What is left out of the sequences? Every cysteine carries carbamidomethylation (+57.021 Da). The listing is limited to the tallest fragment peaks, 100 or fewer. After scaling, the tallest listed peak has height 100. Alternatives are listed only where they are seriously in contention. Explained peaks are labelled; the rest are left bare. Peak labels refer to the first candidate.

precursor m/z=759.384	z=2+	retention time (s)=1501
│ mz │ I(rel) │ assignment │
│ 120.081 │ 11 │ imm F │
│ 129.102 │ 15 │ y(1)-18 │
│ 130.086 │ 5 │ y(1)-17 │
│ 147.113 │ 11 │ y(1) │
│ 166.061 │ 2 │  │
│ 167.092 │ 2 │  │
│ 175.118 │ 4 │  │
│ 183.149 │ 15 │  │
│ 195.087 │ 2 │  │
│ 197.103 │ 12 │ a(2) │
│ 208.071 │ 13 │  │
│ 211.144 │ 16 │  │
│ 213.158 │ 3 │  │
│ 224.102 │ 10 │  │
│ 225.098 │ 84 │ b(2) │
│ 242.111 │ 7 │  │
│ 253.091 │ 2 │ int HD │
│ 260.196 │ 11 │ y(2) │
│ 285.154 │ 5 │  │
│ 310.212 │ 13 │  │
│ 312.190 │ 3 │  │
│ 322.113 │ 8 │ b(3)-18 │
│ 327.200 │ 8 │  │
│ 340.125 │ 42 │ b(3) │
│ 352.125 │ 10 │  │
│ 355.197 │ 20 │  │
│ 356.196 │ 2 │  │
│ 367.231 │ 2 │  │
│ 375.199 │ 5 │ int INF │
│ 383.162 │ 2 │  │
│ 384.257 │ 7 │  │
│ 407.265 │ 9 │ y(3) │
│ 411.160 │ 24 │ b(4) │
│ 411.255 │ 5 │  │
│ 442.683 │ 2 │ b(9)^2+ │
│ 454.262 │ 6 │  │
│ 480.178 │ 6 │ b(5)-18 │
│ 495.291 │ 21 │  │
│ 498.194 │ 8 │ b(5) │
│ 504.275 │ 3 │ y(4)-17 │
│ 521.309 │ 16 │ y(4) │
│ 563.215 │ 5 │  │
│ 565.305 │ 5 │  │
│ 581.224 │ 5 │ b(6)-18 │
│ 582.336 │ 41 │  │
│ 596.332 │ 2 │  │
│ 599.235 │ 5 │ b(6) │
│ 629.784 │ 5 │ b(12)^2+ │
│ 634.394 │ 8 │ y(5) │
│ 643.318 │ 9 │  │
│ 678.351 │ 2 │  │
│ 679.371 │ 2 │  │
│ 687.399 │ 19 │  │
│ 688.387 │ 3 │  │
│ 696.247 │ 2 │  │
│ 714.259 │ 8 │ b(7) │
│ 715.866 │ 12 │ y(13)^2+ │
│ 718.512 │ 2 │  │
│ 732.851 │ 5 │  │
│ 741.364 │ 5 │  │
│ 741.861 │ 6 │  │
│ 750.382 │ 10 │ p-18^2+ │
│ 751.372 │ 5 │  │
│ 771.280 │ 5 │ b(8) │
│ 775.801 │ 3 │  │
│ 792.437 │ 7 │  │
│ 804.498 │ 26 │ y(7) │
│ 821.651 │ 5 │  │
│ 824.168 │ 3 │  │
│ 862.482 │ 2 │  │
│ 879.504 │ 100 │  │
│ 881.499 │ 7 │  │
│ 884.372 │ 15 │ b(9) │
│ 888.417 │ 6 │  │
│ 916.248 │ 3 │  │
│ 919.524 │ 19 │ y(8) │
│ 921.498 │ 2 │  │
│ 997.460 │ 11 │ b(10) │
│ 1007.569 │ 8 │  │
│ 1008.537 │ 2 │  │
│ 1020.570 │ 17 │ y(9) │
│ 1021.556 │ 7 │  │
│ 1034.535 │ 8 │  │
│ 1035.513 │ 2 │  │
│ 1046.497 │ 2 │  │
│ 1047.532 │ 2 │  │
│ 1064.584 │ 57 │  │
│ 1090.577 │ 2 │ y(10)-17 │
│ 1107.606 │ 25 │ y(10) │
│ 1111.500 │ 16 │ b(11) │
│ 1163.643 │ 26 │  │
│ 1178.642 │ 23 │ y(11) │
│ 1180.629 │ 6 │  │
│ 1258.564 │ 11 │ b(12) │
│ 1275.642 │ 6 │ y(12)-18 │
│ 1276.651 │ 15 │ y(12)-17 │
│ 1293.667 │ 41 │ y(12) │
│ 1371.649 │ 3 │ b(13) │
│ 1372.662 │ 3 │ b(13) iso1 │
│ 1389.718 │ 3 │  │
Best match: SHDASTN(deam)GLINFIK - high
Modifications: deamidation on N7 | Chemical formula: C66H104N18O23 | Monoisotopic mass: 1516.7522 Da | Cleavages seen: 13 of 13 | Measured neutral mass: 1516.753 Da

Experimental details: This sample is of Homo sapiens origin. The sample: run type: fraction series; strain: HEK293; material: cells; fraction: 11. The fragmentation method was HCD.